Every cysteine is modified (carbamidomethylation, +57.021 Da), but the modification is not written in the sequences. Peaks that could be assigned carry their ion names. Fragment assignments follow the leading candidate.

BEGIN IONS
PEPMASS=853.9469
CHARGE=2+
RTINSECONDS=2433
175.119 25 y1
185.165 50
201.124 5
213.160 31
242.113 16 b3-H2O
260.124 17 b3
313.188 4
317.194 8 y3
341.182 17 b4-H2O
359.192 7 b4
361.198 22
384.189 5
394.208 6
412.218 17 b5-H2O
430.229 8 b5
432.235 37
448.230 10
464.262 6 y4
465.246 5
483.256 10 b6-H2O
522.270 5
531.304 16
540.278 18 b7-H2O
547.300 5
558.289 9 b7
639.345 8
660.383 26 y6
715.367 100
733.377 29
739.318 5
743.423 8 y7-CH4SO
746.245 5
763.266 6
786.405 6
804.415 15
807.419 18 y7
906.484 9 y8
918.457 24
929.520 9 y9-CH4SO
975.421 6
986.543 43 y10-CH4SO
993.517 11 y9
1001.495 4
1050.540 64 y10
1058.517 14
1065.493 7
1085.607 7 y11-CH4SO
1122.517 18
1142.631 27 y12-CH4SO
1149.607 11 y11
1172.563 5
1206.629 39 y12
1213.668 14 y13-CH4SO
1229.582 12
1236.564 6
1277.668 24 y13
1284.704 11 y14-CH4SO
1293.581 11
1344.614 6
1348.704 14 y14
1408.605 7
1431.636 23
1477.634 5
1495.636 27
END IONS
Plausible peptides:
- TASVAAGVGSVM[+15.9949]PVFAAR	high
Monoisotopic mass: 1705.8821 Da
Precursor mass error: -1.7 ppm
Explained intensity: 47%
Cleavages seen: 13 of 17
Measured neutral mass: 1705.879 Da

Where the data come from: The digesting enzyme was trypsin. Recorded with HCD fragmentation (instrument: Orbitrap Exploris 480).